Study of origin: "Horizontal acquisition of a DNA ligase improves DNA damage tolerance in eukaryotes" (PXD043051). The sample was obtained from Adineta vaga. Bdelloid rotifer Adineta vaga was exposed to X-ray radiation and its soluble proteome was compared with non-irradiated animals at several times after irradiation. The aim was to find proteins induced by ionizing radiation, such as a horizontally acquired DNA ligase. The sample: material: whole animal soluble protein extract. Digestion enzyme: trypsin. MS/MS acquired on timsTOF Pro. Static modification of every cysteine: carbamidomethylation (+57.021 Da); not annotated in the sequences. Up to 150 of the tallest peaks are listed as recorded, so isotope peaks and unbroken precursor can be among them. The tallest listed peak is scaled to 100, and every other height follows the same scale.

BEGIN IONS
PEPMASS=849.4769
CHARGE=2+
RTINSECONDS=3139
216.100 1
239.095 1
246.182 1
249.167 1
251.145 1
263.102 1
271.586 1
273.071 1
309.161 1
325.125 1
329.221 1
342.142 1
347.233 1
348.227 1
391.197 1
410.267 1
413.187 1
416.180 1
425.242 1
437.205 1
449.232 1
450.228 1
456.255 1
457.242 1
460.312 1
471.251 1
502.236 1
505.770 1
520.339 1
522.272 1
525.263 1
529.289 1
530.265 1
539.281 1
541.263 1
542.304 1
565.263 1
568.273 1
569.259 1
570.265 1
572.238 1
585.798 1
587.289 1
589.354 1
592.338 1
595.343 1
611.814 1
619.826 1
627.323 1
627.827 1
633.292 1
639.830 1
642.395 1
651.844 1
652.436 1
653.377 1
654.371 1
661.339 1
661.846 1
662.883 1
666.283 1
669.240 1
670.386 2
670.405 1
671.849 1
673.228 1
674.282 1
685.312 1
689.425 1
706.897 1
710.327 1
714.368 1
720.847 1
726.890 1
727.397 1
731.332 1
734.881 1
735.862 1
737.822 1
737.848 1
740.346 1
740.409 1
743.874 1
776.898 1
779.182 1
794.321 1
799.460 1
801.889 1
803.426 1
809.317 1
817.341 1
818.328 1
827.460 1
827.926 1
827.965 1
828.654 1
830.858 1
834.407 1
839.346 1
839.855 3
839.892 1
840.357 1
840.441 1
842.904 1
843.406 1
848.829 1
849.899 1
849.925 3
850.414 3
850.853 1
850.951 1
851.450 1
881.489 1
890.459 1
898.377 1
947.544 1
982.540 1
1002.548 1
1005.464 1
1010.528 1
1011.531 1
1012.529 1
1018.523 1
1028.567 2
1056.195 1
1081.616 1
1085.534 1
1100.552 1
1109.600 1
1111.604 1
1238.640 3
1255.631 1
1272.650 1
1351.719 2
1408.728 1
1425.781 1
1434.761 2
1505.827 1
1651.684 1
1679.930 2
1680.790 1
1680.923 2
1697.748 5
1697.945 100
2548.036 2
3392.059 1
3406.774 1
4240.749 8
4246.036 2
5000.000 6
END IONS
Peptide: ALRDTLPNEVELTVK (confidence 60%)
Measured neutral mass: 1696.939 Da
Assigned peaks:
1697.945  p
1238.640  b11
670.386  b6
1351.719  b12
1434.761  b13-H2O
1028.567  y9
460.312  y4
726.890  b13++
1109.600  b10
505.770  b9++
619.826  b11++
246.182  y2
589.354  y5
456.255  b4
1011.531  y9-NH3
1010.528  b9
642.395  a6
347.233  y3
1012.529  y9-NH3 13C
670.405  y6-H2O
881.489  b8
727.397  b13++ 13C
329.221  y3-H2O
799.460  y7-H2O